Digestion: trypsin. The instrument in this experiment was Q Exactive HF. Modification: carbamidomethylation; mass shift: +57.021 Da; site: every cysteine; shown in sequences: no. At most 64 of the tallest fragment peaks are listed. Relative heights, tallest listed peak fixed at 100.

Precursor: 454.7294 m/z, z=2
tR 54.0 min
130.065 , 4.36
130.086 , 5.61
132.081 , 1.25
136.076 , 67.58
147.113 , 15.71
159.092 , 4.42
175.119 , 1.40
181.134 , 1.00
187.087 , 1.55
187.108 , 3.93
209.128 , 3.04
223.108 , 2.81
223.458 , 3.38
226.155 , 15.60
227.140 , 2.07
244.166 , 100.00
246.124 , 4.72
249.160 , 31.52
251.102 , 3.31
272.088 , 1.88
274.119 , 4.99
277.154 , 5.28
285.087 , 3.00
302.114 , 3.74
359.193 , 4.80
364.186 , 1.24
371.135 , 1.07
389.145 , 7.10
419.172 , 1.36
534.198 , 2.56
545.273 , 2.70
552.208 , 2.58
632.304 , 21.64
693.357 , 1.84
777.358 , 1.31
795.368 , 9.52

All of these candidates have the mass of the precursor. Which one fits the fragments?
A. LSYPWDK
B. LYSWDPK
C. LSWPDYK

B.

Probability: 0.99
Identified fragments: y1 +K = 147.113 | y2 +P = 244.166 | y3 +D = 359.193 | y4 +W = 545.273 | y5 +S = 632.304 | y6 +Y = 795.368 | b2 +LY = 277.154 | b3 +S = 364.186 | y1-NH3 = 130.086 | y2-H2O = 226.155 | y2-NH3 = 227.140 | y6-H2O = 777.358 | a2 = 249.160 | int. YS-CO = 223.108 | int. SW-CO = 246.124 | int. YS = 251.102 | int. SW = 274.119 | int. WD = 302.114 | int. SWD-H2O = 371.135 | int. SWD = 389.145 | int. YSWD = 552.208 | Imm-Y = 136.076 | Imm-W = 159.092